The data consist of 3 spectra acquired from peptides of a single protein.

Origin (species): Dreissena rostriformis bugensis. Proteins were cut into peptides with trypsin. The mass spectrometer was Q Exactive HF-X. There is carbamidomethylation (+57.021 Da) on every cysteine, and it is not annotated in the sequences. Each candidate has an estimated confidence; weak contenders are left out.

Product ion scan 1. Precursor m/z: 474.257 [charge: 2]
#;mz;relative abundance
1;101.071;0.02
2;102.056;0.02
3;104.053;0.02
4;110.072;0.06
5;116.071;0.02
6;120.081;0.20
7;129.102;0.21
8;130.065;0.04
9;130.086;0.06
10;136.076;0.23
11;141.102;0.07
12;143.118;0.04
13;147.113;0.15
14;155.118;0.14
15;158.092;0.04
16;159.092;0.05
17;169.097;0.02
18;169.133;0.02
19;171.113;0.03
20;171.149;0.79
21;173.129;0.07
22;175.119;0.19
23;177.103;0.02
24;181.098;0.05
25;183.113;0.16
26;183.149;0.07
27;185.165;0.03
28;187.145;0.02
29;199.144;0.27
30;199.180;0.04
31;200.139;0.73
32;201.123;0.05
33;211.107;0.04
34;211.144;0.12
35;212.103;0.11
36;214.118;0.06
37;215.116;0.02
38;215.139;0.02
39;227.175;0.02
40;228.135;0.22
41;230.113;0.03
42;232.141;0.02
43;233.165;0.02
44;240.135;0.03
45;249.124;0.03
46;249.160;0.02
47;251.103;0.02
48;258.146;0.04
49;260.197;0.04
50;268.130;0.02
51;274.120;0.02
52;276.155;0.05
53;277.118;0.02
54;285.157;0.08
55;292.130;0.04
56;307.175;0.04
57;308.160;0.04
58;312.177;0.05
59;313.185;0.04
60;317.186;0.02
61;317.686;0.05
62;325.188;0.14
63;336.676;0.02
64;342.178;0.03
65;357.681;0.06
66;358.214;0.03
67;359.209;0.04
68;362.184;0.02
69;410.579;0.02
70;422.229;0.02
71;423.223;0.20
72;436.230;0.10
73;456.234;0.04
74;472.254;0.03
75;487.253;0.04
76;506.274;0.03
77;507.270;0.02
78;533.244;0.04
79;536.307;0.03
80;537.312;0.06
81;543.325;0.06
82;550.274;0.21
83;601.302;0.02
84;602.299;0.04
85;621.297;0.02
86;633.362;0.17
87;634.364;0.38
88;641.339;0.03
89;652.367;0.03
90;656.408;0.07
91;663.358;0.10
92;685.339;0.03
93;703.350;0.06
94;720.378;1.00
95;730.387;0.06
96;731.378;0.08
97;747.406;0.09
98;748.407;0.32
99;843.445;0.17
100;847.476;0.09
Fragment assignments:
120.081  imm(F)
158.092  y1-NH3
175.119  y1
200.139  a2
211.107  b2-NH3
215.116  y2-NH3
228.135  b2
232.141  y2
268.130  b3-NH3
285.157  b3
342.178  GING internal
362.184  y3-NH3
436.230  y4
533.244  y5-NH3
550.274  y5
663.358  y6
703.350  y7-NH3
720.378  y7
Likeliest peptide: NIGINGFGR
Certainty: very high, 99%
Alternatives: n/a

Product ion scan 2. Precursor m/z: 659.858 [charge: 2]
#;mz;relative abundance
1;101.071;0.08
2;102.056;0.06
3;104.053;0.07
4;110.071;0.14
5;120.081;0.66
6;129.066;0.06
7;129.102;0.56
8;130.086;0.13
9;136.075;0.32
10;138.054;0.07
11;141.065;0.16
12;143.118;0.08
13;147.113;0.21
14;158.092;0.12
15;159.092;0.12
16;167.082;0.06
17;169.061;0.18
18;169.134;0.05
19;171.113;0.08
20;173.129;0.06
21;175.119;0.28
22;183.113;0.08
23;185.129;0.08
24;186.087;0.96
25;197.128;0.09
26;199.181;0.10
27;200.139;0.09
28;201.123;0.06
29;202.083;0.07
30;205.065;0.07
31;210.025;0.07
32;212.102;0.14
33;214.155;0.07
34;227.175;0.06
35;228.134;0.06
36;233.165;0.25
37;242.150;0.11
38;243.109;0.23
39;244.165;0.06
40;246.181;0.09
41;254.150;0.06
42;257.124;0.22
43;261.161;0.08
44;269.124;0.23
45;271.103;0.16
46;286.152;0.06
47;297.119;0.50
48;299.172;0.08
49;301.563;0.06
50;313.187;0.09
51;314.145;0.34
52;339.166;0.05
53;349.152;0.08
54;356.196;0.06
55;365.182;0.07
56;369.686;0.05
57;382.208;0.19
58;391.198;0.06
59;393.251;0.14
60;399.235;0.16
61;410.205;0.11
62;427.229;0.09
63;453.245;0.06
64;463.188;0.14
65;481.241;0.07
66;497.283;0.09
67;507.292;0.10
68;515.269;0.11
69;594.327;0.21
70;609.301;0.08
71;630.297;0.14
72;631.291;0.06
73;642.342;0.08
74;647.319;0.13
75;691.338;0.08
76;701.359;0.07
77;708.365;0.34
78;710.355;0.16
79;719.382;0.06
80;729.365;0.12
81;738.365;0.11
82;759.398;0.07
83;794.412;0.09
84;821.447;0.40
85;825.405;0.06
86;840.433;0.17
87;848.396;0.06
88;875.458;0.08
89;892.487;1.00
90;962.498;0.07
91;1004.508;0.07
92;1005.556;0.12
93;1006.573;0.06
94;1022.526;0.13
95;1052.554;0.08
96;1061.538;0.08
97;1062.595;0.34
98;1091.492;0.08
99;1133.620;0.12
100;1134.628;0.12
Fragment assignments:
101.071  AG-CO internal
120.081  imm(F)
129.066  AG internal
129.102  y1-H2O
130.086  y1-NH3
143.118  GI-CO internal
147.113  y1
158.092  a2
169.061  b2-NH3
171.113  GI internal
185.129  IA internal
186.087  b2
200.139  LN-CO internal
202.083  NS internal
228.134  LN internal
242.150  AGI internal
243.109  NAG internal
246.181  y2
257.124  b3
286.152  a4
297.119  b4-NH3
299.172  ALN internal
313.187  AGIA internal
314.145  b4
349.152  SNF internal
393.251  y3
399.235  a5
410.205  b5-NH3
427.229  b5
481.241  b6-NH3
507.292  y4
594.327  y5
691.338  y6-NH3
708.365  y6
794.412  b9-H2O
821.447  y7
875.458  y8-NH3
892.487  y8
1062.595  y10
1133.620  y11
1134.628  y11 iso1
Likeliest peptide: ANAGIALNSNFVK
Certainty: very high, 99%
Alternatives: n/a

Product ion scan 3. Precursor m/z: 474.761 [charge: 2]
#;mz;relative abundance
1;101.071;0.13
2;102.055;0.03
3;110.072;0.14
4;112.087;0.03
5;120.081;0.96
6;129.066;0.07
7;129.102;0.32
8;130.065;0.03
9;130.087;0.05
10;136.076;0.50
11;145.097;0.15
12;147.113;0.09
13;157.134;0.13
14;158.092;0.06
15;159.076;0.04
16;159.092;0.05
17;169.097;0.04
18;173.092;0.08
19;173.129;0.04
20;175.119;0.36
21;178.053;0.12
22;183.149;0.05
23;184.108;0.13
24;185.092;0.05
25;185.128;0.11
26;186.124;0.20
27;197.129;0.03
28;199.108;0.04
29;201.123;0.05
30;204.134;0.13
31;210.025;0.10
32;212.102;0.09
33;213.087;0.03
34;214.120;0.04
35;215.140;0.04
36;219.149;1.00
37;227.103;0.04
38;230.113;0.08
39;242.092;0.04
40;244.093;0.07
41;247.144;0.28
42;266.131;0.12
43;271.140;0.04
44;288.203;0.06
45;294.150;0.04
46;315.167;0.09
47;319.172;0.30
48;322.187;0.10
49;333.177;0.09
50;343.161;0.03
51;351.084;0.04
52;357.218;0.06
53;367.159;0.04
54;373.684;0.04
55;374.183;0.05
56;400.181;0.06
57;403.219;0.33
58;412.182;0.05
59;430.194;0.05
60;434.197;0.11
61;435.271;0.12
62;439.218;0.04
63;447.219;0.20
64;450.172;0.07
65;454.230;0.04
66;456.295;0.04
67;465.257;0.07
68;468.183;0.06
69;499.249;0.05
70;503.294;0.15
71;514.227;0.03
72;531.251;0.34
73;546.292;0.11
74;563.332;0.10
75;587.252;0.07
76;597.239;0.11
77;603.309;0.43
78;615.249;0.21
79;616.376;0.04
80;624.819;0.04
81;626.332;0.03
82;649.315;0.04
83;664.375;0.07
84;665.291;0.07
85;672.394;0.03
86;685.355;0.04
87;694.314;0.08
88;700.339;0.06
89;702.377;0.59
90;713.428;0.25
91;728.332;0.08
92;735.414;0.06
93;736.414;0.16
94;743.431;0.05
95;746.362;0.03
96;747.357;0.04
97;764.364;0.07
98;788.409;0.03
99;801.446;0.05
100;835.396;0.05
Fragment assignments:
102.055  imm(E)
120.081  imm(F)
129.102  y1-H2O
130.087  y1-NH3
147.113  y1
186.124  y2-H2O
204.134  y2
219.149  a2
247.144  b2
271.140  GVN internal
315.167  y3-H2O
333.177  y3
343.161  VNE internal
400.181  GVNE internal
430.194  y4-NH3
447.219  y4
546.292  y5
603.309  y6
685.355  y7-NH3
702.377  y7
801.446  y8
Likeliest peptide: FVVGVNEGK
Certainty: very high, 99%
Alternatives: n/a

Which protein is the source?
Glyceraldehyde-3-phosphate dehydrogenase (DPMN_123012, A0A9D4GTI0, Dreissena polymorpha).

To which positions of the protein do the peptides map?
NIGINGFGR (5-13), FVVGVNEGK (131-139), ANAGIALNSNFVK (297-309).

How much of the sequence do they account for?
Coverage 9% (31/337 residues).